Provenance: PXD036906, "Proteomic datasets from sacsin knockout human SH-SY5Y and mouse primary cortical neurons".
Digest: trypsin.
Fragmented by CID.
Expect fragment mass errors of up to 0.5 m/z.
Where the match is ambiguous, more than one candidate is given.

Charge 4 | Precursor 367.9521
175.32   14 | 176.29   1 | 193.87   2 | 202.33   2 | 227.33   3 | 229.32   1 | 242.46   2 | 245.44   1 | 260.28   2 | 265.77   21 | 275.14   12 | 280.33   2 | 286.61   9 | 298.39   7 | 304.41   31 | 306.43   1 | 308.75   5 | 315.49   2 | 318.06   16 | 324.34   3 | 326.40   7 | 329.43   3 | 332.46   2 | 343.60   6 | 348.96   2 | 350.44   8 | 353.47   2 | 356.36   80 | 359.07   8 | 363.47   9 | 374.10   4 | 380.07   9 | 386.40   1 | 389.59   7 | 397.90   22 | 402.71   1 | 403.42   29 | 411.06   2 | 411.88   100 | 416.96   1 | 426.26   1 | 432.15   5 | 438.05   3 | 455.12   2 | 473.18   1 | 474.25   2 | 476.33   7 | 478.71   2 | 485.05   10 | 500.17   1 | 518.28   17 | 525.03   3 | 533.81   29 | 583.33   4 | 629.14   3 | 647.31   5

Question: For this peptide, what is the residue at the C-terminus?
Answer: R, that is, arginine.

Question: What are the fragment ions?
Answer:
175.32 → y1
275.14 → b4^3
304.41 → y2
318.06 → b5^3
324.34 → y5^2
403.42 → y3
411.88 → b4^2
518.28 → y4

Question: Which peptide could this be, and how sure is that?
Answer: {"[+229.1629]-RWIHEDVER": "confident"}